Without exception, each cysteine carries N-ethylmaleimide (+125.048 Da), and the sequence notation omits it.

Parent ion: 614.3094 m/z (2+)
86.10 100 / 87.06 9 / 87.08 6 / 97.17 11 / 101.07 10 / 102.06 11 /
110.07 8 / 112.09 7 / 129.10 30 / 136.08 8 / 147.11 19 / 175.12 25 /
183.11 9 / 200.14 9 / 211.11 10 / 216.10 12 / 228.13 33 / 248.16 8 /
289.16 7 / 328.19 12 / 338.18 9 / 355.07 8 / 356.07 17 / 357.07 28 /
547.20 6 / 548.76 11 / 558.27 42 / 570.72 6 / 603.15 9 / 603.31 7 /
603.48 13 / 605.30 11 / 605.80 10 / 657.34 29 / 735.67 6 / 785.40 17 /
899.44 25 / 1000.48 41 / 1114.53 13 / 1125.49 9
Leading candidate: INTNQVGYYR, 0.99
Modified residues: none
Calculated monoisotopic mass: 1226.6044 Da
Precursor error: -0.1 ppm
Matched intensity: 65%
Observed mass: 1226.604 Da
Residues the ladder does not order: G7-Y8
Annotation:
m/z 86.10: imm. L/I
m/z 87.06: imm. N
m/z 101.07: imm. Q
m/z 112.09: imm. R-NH3
m/z 136.08: imm. Y
m/z 175.12: y1
m/z 200.14: a2
m/z 211.11: b2-NH3
m/z 216.10: internal-NT
m/z 228.13: b2
m/z 338.18: y2
m/z 548.76: y9-H2O^2+
m/z 558.27: y4
m/z 605.30: precursor-H2O^2+
m/z 605.80: precursor-NH3^2+
m/z 657.34: y5
m/z 785.40: y6
m/z 899.44: y7
m/z 1000.48: y8
m/z 1114.53: y9

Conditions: This one is from Drosophila melanogaster. Conditions of this sample: strain: S2R+; material: cells; genotype: control knockdown (lacZ dsRNA). The proteins had been digested by trypsin. The fragmentation method was HCD, and the measurements were made on Q Exactive Plus.